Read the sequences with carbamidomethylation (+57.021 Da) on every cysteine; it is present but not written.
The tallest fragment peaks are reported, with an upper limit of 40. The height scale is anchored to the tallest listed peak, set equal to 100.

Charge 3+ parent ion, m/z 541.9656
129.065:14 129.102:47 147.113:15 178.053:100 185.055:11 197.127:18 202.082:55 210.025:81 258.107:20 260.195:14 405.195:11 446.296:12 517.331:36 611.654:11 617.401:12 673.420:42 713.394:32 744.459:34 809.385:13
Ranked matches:
1. SNIGHTQAAAGVASVIK (uncertain)
2. SNLGHTQAAAGVASVIK (uncertain)
Leucine and isoleucine cannot be told apart here.
Precursor neutral mass: 1622.875 Da
Peak annotations (best match):
202.082  b2
129.102  y1-H2O
673.420  y7
517.331  y5
744.459  y8
147.113  y1
129.065  internal-AG
260.195  y2
809.385  b8
446.296  y4
405.195  b8(2+)
185.055  b2-NH3

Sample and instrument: The sample originates from Amycolatopsis mediterranei S699. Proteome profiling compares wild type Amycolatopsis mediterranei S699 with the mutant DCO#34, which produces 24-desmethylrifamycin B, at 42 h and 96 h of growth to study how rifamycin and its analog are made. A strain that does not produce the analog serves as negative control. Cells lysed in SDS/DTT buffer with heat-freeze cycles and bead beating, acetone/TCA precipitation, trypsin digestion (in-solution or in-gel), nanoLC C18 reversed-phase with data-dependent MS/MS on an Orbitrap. Sample conditions: material: cells. Enzyme: trypsin. The data come from Q Exactive.